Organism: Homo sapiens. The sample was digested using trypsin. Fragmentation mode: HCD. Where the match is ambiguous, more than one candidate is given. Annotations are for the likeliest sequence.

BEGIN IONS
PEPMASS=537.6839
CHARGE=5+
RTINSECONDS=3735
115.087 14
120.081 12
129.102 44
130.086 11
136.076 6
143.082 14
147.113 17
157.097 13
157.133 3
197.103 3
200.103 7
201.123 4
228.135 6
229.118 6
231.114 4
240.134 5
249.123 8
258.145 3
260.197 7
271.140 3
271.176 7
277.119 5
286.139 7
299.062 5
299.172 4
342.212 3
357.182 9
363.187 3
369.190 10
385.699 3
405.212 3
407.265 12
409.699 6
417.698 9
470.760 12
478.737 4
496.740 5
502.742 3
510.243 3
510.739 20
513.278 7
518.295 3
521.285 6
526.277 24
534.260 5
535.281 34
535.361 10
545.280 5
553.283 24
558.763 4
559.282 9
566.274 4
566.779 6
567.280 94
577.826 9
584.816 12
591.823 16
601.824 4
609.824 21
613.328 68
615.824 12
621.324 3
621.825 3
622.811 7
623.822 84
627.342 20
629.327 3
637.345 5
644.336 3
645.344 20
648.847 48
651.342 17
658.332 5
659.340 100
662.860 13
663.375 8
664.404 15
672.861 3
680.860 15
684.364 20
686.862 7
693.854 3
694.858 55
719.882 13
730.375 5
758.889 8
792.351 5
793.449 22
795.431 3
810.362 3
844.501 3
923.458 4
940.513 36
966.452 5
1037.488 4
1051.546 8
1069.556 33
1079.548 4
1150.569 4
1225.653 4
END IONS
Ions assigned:
- y1, 147.11
- y2, 260.20
- y3, 407.27
- y4, 535.36
- y5, 664.40
- y6, 793.45
- y7, 940.51
- y7^2+, 470.76
- y8, 1069.56
- y8^2+, 535.28
- y9^2+, 584.82
- y10, 1225.65
- y10^2+, 613.33
- y11^2+, 648.85
- y12^2+, 684.36
- y13^2+, 719.88
- b7^2+, 417.70
- b8^2+, 510.74
- b9^2+, 567.28
- b10^2+, 623.82
- b11^2+, 659.34
- b12^2+, 694.86
- b13^2+, 730.38
- b14^2+, 758.89
- y1-H2O, 129.10
- y1-NH3, 130.09
- y8-H2O, 1051.55
- y8-H2O^2+, 526.28
- b2-NH3, 197.10
- b9-NH3^2+, 558.76
- internal AA-CO, 115.09
- internal AA, 143.08
- internal GV, 157.10
- internal AAG, 200.10
- internal VE-CO, 201.12
- internal AGV, 228.14
- internal VE, 229.12
- internal EK-H2O, 240.13
- internal EF-CO, 249.12
- internal EK, 258.15
- internal AAAG, 271.14
- internal EF, 277.12
- internal GVE, 286.14
- internal AAGV, 299.17
- internal EKF, 405.21
- internal EKFI, 518.30
- internal FEEK, 534.26
- Imm-F, 120.08
Peptide call: GRM(ox)ESTRWLLAAAGVEFEEKFIK - almost certain
Bond coverage: 16 of 22
Protein match: Glutathione S-transferase A1 (GSTA1, P08263)
Protein positions: 14-36